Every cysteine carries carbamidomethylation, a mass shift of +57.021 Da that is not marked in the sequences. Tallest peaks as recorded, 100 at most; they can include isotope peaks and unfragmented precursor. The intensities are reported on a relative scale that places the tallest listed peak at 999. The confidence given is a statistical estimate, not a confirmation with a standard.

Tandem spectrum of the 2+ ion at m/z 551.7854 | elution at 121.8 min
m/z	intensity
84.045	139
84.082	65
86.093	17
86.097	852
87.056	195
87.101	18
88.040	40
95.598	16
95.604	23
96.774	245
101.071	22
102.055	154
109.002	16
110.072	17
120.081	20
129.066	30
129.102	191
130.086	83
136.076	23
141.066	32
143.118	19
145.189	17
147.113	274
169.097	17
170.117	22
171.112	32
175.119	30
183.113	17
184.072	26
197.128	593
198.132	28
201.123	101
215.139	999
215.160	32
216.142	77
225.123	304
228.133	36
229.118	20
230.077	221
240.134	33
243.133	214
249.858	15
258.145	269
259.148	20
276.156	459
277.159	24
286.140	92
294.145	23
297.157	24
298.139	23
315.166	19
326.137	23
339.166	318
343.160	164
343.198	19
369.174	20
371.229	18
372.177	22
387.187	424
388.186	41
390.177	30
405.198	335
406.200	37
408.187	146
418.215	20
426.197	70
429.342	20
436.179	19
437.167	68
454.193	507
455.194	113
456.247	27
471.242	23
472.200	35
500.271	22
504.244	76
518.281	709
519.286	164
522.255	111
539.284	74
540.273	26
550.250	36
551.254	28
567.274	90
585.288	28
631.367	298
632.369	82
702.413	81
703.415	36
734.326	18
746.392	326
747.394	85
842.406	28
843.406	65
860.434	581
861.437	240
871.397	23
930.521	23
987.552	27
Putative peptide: ELNDLLEEK (0.99)
Modified residues: none | Monoisotopic mass: 1101.5554 Da | Share of listed intensity explained: 79% | Neutral mass: 1101.556 Da
Ion assignments: 215.14 -> a2; 86.10 -> imm(L/I); 518.28 -> y4; 860.43 -> y7; 454.19 -> b4-H2O; 276.16 -> y2; 387.19 -> y3-H2O; 405.20 -> y3; 746.39 -> y6; 339.17 -> b3-H2O; 225.12 -> b2-H2O; 631.37 -> y5; 147.11 -> y1; 258.15 -> y2-H2O; 861.44 -> y7 M+1; 230.08 -> int(ND); 243.13 -> b2; 87.06 -> imm(N); 129.10 -> y1-H2O; 519.29 -> y4 M+1; 343.16 -> int(LND); 102.06 -> a1; 84.05 -> imm(E-H2O); 455.19 -> b4-H2O M+1; 201.12 -> int(DL-CO); 567.27 -> b5-H2O; 747.39 -> y6 M+1; 130.09 -> y1-NH3; 632.37 -> y5 M+1; 216.14 -> a2 M+1; 84.08 -> imm(K-NH3); 843.41 -> y7-NH3; 388.19 -> y3-H2O M+1; 88.04 -> imm(D); 406.20 -> y3 M+1; 228.13 -> int(LN); 472.20 -> b4; 585.29 -> b5; 456.25 -> int(LNDL); 277.16 -> y2 M+1; 471.24 -> int(DLLE); 500.27 -> y4-H2O; 372.18 -> int(LEE); 259.15 -> y2-H2O M+1; 229.12 -> int(DL); 87.10 -> imm(L/I) M+1

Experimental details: Protease: trypsin. Setup: Q Exactive, HCD.